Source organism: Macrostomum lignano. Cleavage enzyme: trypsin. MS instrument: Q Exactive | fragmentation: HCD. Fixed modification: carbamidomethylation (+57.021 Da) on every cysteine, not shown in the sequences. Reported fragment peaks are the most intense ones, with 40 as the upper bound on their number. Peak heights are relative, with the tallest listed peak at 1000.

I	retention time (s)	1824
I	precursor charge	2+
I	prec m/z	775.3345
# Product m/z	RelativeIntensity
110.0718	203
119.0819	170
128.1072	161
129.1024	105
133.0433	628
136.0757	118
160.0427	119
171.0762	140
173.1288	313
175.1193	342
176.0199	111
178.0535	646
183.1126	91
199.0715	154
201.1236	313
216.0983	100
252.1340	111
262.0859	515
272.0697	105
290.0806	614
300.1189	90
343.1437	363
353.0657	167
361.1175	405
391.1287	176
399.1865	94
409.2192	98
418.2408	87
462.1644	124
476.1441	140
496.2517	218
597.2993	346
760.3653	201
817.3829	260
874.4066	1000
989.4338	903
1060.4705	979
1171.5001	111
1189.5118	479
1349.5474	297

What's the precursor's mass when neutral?
1548.654 Da, the result of (m/z minus 1.00728) times 2.

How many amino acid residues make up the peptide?
14 residues long.

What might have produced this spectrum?
VTCEADGGYTSSFR (confidence 99%)

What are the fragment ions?
imm. C(cam) = 133.04, imm. Y = 136.08, a2 = 173.13, y1 = 175.12, b2-H2O = 183.11, b2 = 201.12, internal-TC = 262.09, internal-CE-H2O = 272.07, internal-CE = 290.08, b3-H2O = 343.14, internal-CEA = 361.12, internal-TCE = 391.13, y3 = 409.22, internal-TCEA = 462.16, internal-CEAD = 476.14, y4 = 496.25, y5 = 597.30, y6 = 760.37, y7 = 817.38, y8 = 874.41, y9 = 989.43, y10 = 1060.47, y11-H2O = 1171.50, y11 = 1189.51, y12 = 1349.55

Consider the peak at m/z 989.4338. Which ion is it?
The peak at m/z 989.4338 is the ion y9, which here means the last 9 residues (DGGYTSSFR), charge 1+.

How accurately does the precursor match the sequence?
Against the calculated m/z of 775.3330, the error is +1.9 ppm.

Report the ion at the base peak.
The identity of the m/z 874.4066 peak is y8: the last 8 residues (GGYTSSFR), charge 1+.